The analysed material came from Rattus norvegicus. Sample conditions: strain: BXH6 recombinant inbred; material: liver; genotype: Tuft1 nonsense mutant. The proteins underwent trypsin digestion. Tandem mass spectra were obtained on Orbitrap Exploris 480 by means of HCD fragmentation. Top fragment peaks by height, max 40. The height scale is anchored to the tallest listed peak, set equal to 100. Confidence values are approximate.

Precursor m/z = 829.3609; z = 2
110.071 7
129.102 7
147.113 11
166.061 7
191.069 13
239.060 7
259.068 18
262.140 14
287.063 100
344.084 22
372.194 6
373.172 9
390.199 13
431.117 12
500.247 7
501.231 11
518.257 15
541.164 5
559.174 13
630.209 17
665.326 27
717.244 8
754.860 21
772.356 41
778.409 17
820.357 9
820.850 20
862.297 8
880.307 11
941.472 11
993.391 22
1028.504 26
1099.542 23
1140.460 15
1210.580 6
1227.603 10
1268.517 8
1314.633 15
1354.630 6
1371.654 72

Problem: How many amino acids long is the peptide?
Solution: A total of 14 residues.

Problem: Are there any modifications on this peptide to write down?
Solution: Yes. To be listed: methylthio (MMTS) blocking on C1.

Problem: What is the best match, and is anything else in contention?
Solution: C[Methylthio]HGSQASYLFQQDK (confidence 99%)

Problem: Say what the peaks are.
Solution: b2 at 287.063, y12 at 1371.654, y5 at 665.326, y8 at 1028.504, y9 at 1099.542, b3 at 344.084, b9 at 993.391, y13^2 at 754.860, precursor-NH3^2 at 820.850, a2 at 259.068, y6 at 778.409, b6 at 630.209, y11 at 1314.633, y4 at 518.257, b10 at 1140.460, y2 at 262.140, y3 at 390.199, b5 at 559.174, b4 at 431.117, y1 at 147.113, y7 at 941.472, b8 at 880.307, y4-NH3 at 501.231, y10 at 1227.603, precursor-H2O^2 at 820.357, y3-NH3 at 373.172, b11 at 1268.517, b7 at 717.244, b8-H2O at 862.297, immonium H at 110.071, y1-H2O at 129.102, y4-H2O at 500.247, y12-NH3 at 1354.630, y10-NH3 at 1210.580, b5-H2O at 541.164